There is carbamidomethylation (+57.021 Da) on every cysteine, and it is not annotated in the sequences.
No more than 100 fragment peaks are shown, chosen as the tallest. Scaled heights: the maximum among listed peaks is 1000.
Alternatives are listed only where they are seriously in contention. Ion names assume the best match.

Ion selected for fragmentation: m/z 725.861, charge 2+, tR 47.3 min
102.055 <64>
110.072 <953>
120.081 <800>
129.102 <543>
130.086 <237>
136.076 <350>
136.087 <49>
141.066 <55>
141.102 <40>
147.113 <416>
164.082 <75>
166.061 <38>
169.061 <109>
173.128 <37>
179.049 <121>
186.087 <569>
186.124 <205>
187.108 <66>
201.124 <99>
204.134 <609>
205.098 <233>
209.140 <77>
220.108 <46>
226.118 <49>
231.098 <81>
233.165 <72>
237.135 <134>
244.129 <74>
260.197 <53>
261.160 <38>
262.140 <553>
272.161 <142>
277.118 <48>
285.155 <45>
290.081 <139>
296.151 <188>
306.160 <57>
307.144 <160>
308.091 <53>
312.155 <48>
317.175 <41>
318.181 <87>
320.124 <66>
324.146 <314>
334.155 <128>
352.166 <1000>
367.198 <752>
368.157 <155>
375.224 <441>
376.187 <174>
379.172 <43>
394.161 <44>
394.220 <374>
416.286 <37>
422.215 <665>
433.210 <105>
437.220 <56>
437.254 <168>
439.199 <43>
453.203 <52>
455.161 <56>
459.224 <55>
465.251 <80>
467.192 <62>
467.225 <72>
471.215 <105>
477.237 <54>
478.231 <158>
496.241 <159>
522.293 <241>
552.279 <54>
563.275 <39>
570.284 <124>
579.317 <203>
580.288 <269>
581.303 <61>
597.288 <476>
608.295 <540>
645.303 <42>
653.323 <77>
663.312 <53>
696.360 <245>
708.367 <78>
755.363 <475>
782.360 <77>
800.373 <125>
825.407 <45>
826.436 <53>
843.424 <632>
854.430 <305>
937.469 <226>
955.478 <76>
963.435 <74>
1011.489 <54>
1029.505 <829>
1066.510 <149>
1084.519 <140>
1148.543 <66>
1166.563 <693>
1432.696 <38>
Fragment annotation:
102.055 immonium E
110.072 immonium H
120.081 immonium F
129.102 y(1)-H2O
130.086 y(1)-NH3
136.076 immonium Y
147.113 y(1)
169.061 b(2)-NH3
173.128 internal-VT-CO
186.087 b(2)
186.124 y(2)-H2O
187.108 y(2)-NH3
201.124 internal-VT
204.134 y(2)
209.140 internal-VH-CO
231.098 internal-TE
237.135 internal-VH
285.155 b(3)
296.151 internal-HW-CO
306.160 internal-WF-CO
324.146 internal-HW
334.155 internal-WF
367.198 y(3)
394.161 internal-TEY
394.220 a(4)
422.215 b(4)
471.215 internal-HWF
477.237 internal-FVTE
478.231 y(4)-H2O
496.241 y(4)
570.284 internal-VHWF
597.288 y(5)
608.295 b(5)
696.360 y(6)
755.363 b(6)
825.407 y(7)-H2O
826.436 a(7)
843.424 y(7)
854.430 b(7)
937.469 b(8)-H2O
955.478 b(8)
1011.489 y(8)-H2O
1029.505 y(8)
1066.510 b(9)-H2O
1084.519 b(9)
1148.543 y(9)-H2O
1166.563 y(9)
Best match: ANVHWFVTEYGK - 99%
Calculated monoisotopic mass: 1449.7041 Da
Share of listed intensity explained: 68%
Order taken from the database: A1-N2

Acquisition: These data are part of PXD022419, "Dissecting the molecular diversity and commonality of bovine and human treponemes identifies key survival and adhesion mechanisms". Sample conditions: organism: Treponema phagedenis; material: cell pellet. Protease for the digest: trypsin. Recorded on Q Exactive.